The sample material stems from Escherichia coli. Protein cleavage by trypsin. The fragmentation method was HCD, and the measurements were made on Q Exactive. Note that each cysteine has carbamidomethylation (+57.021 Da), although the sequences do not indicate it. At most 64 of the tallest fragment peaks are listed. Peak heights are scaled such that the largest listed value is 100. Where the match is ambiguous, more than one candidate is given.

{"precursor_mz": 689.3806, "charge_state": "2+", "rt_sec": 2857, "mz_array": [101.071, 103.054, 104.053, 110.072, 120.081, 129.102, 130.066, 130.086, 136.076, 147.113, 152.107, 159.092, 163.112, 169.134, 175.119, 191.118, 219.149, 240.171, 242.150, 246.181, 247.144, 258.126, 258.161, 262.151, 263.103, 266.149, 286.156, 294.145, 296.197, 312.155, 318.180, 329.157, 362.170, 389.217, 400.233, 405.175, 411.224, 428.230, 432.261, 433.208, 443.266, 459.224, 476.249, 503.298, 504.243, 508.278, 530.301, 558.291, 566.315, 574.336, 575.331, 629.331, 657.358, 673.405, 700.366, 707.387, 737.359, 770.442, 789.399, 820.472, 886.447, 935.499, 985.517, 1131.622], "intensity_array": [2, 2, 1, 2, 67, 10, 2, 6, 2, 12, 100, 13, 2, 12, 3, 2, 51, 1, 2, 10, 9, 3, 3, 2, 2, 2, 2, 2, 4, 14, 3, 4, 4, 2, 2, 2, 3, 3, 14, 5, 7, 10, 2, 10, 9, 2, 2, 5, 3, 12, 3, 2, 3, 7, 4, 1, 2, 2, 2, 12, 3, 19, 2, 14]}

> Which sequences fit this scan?
#1 FVK(+68.03)DFVAAWVK | near certain, 99%

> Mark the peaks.
| m/z | ion |
|---|---|
| 120.081 | immonium F |
| 129.102 | y1-18 |
| 130.086 | y1-17 |
| 147.113 | y1 |
| 159.092 | immonium W |
| 219.149 | a2 |
| 242.150 | VAA internal |
| 246.181 | y2 |
| 247.144 | b2 |
| 258.126 | AW internal |
| 258.161 | WV-28 internal |
| 263.103 | DF internal |
| 286.156 | WV internal |
| 296.197 | VK(+68.03) internal |
| 312.155 | K(+68.03)D internal |
| 318.180 | FVA internal |
| 362.170 | DFV internal |
| 389.217 | FVAA internal |
| 411.224 | VK(+68.03)D internal |
| 428.230 | VAAW internal |
| 432.261 | y3 |
| 433.208 | DFVA internal |
| 443.266 | b3 |
| 459.224 | K(+68.03)DF internal |
| 503.298 | y4 |
| 530.301 | a4 |
| 558.291 | b4 |
| 566.315 | y9(2+) |
| 574.336 | y5 |
| 673.405 | y6 |
| 820.472 | y7 |
| 935.499 | y8 |
| 1131.622 | y9 |

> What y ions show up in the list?
y1, y2, y3, y4, y5, y6, y7, y8 and y9.

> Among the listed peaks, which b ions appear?
b2, b3 and b4.

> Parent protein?
Catalase-peroxidase 1 (katG1, Q7A978), residues 706 to 716.

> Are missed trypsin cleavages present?
None present.